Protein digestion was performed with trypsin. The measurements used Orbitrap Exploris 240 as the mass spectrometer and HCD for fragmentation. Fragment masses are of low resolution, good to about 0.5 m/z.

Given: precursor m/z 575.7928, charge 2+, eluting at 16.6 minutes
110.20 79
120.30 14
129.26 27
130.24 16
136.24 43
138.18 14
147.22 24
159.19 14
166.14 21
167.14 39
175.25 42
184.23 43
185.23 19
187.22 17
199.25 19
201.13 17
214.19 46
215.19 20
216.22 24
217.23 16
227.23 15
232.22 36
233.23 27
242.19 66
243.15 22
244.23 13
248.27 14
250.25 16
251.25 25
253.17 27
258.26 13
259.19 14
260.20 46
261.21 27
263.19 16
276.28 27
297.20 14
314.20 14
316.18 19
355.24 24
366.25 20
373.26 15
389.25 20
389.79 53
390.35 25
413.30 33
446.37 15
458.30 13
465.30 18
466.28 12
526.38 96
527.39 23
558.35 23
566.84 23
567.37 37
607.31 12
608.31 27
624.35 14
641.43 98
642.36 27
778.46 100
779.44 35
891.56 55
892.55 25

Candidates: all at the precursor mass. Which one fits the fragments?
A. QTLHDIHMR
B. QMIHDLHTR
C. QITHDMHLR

B
The b and y ion matches total 1 for A, 12 for B and 2 for C.

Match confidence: 0.99
Marked peaks: 175.25 [y1]; 276.28 [y2]; 413.30 [y3]; 526.38 [y4]; 641.43 [y5]; 778.46 [y6]; 389.79 [y6 2+]; 891.56 [y7]; 446.37 [y7 2+]; 260.20 [b2]; 373.26 [b3]; 258.26 [y2-H2O]; 259.19 [y2-NH3]; 624.35 [y5-NH3]; 242.19 [b2-H2O]; 355.24 [b3-H2O]; 607.31 [b5-H2O]; 608.31 [b5-NH3]; 232.22 [a2]; 566.84 [precursor-H2O 2+]; 110.20 [immonium H]; 527.39 [y4 13C]; 642.36 [y5 13C]; 779.44 [y6 13C]; 892.55 [y7 13C]